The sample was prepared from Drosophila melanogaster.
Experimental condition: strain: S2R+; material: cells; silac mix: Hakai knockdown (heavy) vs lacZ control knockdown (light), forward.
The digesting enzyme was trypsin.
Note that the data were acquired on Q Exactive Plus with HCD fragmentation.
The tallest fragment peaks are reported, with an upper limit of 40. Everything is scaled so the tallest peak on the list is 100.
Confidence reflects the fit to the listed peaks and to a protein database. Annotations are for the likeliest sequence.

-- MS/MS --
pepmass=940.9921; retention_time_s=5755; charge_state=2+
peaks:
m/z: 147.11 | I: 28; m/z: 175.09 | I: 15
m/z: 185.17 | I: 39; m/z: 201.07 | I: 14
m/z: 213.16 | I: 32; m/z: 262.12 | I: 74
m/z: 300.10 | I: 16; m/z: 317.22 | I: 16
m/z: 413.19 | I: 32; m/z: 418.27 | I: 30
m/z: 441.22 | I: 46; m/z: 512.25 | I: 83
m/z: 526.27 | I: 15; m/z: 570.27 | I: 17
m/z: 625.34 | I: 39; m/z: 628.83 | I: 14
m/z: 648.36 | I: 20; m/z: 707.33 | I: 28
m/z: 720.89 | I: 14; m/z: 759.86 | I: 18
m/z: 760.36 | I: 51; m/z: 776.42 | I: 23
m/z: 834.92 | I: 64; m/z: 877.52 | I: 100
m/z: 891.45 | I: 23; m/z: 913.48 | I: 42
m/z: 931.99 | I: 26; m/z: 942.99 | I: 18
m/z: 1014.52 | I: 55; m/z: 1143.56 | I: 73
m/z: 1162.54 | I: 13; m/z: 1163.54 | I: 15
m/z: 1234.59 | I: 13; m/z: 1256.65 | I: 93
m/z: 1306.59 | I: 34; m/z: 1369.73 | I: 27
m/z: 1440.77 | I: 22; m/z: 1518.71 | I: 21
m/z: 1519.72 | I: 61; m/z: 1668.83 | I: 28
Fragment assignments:
y1: 147.11
a2: 185.17
b2: 213.16
internal-C(+125.05)A: 300.10
y3: 317.22
internal-IC(+125.05)A: 413.19
y4: 418.27
b3: 441.22
b4: 512.25
internal-IC(+125.05)AI: 526.27
b5: 625.34
y11++: 628.83
y6: 648.36
y13++: 720.89
y7: 776.42
y14++: 834.92
y15++: 891.45
y8: 913.48
p-H2O++: 931.99
y9: 1014.52
y10: 1143.56
y11: 1256.65
y12: 1369.73
y13: 1440.77
y14: 1668.83
First choice: VIC(+125.05)AILETHQTETGIK 99%
Mods: N-ethylmaleimide on C3; Formula: C82H137N21O27S; Error: -0.9 ppm; From protein: serine--tRNA ligase (SerRS, Q9VQL1); Neutral mass: 1879.970 Da